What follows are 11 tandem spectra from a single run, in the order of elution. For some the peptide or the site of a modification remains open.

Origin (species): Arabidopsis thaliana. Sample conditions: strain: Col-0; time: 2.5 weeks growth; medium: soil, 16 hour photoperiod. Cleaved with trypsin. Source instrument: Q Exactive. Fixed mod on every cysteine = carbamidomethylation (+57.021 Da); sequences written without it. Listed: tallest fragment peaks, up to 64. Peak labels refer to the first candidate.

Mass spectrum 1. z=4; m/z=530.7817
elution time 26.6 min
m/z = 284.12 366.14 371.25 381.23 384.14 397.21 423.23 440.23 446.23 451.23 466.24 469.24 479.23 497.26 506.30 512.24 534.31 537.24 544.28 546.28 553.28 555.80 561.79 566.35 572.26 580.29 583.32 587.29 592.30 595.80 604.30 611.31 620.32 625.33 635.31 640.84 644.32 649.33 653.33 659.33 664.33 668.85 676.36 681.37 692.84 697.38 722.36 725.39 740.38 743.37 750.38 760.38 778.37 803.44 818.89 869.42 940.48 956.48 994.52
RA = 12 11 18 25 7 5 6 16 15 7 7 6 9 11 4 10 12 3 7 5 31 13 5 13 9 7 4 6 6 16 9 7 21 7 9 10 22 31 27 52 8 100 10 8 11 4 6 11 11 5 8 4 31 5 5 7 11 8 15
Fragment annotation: none
Proposed peptide: not identified

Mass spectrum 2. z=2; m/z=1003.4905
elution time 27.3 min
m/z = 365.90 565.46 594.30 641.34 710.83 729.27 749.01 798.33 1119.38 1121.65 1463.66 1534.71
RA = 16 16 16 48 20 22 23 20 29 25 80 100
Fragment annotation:
- 641.34: y_6
- 1463.66: y_14
- 1534.71: y_15
Proposed peptide: VSTAIATDTTTDTSPPSQGR
Match probability: 60%

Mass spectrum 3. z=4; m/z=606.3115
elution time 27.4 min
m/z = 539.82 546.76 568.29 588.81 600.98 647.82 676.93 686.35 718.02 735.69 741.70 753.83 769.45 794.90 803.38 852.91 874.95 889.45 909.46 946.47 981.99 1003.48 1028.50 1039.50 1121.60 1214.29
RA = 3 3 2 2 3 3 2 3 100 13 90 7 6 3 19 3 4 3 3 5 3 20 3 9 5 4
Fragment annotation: none
Proposed peptide: not identified

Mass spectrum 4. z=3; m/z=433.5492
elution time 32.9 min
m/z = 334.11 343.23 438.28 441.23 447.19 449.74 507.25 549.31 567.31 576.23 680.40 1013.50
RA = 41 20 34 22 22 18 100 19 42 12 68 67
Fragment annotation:
- 449.74: y_7^2+
- 1013.50: y_8
- 507.25: y_8^2+
- 441.23: y_7-17^2+
Proposed peptide: EVGDDAMHRLR
Match probability: 60%

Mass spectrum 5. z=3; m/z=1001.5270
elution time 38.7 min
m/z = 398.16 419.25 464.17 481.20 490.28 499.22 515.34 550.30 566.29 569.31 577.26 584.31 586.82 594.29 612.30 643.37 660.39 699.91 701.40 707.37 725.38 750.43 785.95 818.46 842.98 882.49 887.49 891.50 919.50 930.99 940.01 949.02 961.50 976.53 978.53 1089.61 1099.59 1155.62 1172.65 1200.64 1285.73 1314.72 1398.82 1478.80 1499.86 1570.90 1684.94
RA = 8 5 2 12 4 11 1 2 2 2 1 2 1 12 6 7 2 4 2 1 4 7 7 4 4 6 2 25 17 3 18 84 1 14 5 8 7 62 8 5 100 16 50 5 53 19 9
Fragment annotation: none
Proposed peptide: no confident match

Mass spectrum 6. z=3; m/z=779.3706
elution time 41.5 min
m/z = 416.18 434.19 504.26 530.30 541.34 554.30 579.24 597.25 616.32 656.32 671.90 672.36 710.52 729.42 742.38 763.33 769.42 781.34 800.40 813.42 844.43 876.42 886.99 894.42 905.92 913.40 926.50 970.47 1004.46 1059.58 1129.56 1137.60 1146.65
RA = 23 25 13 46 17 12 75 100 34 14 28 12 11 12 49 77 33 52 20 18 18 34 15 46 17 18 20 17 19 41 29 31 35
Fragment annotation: none
Proposed peptide: no peptide assigned

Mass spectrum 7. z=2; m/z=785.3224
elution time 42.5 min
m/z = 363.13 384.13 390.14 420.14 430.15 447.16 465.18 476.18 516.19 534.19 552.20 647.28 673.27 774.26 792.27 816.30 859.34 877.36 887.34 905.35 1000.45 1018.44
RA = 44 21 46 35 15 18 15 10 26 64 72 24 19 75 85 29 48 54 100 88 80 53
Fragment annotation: none
Proposed peptide: none found

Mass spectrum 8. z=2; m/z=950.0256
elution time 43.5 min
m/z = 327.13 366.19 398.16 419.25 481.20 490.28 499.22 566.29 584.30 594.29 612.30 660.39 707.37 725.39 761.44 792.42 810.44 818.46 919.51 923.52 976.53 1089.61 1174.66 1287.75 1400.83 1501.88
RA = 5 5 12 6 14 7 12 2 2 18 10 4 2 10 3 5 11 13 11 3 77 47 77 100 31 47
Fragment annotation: none
Proposed peptide: none found

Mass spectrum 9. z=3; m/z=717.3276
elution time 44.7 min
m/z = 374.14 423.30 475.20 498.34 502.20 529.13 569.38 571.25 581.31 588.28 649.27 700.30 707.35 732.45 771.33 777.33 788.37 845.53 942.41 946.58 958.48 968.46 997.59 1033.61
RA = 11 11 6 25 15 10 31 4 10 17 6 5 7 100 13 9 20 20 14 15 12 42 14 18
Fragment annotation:
- 942.41: y_7
- 475.20: b_5
- 588.28: b_6
- 788.37: b_8
- 958.48: b_10
- 571.25: b_6-17
- 700.30: b_7-17
- 771.33: b_8-17
- 374.14: PEM[+15.9949] internal
- 649.27: PEM[+15.9949]QF internal
- 777.33: PEM[+15.9949]QFQ internal
Proposed peptide: AM[+15.9949]AANLEALGYSPEM[+15.9949]QFQF
Match probability: 90%
Probably mixed in: VPIICTGNDFSTLYAPLIR, 3+, precursor 717.39. Ions: b_4 423.30, y_4 498.34, y_5 569.38, y_6 732.45, y_7 845.53, y_8 946.58, y_9 1033.61

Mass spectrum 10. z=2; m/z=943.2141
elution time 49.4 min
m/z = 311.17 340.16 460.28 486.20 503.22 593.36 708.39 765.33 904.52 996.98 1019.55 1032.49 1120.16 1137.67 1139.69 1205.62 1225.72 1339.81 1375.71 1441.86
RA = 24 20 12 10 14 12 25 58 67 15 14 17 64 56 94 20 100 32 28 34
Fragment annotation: none
Proposed peptide: no confident match

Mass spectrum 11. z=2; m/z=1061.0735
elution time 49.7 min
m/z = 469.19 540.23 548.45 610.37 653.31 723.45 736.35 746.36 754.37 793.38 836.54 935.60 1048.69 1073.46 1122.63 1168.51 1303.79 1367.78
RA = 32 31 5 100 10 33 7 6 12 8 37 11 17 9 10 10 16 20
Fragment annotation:
- 610.37: y_6
- 723.45: y_7
- 836.54: y_8
- 935.60: y_9
- 1048.69: y_10
- 1367.78: y_13
- 469.19: b_4
- 540.23: b_5
- 653.31: b_6
- 754.37: b_7
- 1073.46: b_10
- 1303.79: y_13-64
- 736.35: b_7-18
- 793.38: b_8-18
- 1168.51: b_11-18
Proposed peptide: [-17.0265]-QLEDALTGM[+15.9949]DLVIIPAGIPR
Match probability: 90%